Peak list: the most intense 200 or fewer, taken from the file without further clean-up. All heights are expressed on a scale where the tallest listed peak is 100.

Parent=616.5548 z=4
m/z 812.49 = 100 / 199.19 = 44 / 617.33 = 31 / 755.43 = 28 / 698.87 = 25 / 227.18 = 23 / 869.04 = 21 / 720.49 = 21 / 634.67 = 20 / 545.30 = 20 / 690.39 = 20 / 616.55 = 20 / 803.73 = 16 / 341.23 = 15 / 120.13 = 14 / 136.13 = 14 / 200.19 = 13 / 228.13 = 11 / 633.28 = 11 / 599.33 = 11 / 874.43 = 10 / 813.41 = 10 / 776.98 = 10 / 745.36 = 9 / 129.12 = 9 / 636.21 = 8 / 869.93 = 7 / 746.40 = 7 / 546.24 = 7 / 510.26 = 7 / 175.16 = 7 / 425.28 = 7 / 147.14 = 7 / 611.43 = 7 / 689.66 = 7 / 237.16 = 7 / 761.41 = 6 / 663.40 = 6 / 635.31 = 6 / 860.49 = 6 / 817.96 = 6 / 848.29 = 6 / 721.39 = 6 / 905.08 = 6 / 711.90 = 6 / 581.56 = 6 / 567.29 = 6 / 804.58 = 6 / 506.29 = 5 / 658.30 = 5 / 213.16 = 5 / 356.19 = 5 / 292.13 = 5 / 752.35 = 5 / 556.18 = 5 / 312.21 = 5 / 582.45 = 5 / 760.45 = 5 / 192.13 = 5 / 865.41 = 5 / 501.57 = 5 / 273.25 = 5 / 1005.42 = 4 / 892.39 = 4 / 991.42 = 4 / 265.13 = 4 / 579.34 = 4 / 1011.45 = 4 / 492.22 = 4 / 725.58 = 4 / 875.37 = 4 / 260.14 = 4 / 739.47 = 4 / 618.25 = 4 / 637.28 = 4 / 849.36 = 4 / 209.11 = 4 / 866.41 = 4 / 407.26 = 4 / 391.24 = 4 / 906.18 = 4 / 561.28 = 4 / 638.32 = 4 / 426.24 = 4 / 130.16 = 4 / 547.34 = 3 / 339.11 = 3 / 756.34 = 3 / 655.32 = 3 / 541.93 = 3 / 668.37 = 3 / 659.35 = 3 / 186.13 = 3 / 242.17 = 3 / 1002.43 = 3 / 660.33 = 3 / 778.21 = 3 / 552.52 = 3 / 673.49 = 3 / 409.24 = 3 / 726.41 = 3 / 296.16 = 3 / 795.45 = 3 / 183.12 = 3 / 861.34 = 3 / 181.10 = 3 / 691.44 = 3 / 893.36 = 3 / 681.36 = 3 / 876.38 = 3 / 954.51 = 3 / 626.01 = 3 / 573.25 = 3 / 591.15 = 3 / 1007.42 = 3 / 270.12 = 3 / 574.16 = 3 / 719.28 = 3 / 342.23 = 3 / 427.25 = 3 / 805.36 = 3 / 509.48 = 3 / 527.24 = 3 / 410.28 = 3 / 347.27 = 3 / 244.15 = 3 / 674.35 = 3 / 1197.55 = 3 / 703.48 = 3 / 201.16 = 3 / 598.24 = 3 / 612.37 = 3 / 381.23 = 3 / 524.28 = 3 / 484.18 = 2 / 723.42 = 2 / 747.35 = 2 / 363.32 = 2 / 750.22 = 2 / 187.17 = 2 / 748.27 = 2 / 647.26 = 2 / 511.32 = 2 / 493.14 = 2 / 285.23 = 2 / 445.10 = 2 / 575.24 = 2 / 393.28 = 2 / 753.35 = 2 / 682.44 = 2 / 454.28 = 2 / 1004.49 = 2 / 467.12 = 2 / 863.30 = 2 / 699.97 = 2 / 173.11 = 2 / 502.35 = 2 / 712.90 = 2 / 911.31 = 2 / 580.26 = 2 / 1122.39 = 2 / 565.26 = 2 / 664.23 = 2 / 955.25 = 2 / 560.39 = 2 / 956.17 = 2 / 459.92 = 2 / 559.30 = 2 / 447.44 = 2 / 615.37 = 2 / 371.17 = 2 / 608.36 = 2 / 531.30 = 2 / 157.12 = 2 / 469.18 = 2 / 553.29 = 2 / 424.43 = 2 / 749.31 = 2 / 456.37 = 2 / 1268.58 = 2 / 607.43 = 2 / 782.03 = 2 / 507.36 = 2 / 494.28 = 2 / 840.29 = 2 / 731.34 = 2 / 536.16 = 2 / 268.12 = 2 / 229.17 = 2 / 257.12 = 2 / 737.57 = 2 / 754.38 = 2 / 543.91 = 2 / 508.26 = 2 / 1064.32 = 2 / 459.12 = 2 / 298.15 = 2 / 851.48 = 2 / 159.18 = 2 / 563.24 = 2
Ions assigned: 136.13 [Imm-Y], 175.16 [y1], 265.13 [b2], 312.21 [y2], 425.28 [y3], 556.18 [b4], 655.32 [b5], 720.49 [y11++], 776.98 [y12++], 812.49 [y13++], 840.29 [b7]
Sequence: YTYQVANALNYC(+57.02)HLNNVIHR (prob. 0.99)
Elemental formula: C109H163N33O31S
Share of listed intensity explained: 16%
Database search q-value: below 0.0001
From protein: Aurora kinase B (aurB, Q9VKN7)
Residues: 158-177
Residues whose order the peaks leave open: Y1-T2, Y3-Q4, A6-N7, N10-V17

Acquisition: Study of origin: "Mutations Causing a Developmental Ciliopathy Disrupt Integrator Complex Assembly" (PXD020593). Species in the dataset: Drosophila melanogaster and Homo sapiens. The proteins had been digested by trypsin. Recorded on Orbitrap Fusion. Fragment tolerance: 0.5 m/z.